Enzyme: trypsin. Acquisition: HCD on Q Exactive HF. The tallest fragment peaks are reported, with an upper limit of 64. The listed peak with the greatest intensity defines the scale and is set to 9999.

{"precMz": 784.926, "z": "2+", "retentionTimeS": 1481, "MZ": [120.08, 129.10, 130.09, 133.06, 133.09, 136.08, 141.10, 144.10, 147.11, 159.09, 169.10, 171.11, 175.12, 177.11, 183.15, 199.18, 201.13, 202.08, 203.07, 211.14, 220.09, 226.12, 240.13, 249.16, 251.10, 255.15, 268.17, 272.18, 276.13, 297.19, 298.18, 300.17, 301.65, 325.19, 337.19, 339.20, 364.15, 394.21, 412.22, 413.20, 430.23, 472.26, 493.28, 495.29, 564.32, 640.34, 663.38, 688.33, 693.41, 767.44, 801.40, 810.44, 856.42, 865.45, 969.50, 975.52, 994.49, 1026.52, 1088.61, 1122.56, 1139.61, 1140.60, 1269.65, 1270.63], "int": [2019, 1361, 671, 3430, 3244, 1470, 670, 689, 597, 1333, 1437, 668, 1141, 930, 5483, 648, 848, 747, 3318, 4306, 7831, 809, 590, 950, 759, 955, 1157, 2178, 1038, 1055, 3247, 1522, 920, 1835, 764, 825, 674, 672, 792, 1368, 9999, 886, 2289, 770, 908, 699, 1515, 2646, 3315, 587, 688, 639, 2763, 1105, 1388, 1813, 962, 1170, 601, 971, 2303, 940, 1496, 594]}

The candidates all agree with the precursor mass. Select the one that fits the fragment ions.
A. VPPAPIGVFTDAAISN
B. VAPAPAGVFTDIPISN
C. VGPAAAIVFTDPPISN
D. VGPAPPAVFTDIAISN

The answer is B. Matched fragment ions of the b and y series: 3 for A, 10 for B, 5 for C and 3 for D.

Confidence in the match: 0.90
Annotation: y4 430.23, y2 220.09, y1 133.06, y2-NH3 203.07, int PIS 298.18, b12 1139.61, int PAPAGV 493.28, F immonium 120.08, int PAGV 325.19, b8 663.38, y4-NH3 413.20, b11 1026.52, b3 268.17, b7 564.32, int PAGVF 472.26, b4 339.20, int PAG 226.12, y4-H2O 412.22, int APAP 337.19, y2-H2O 202.08, int FTD 364.15, int PAPAG 394.21, b2 171.11, int APA 240.13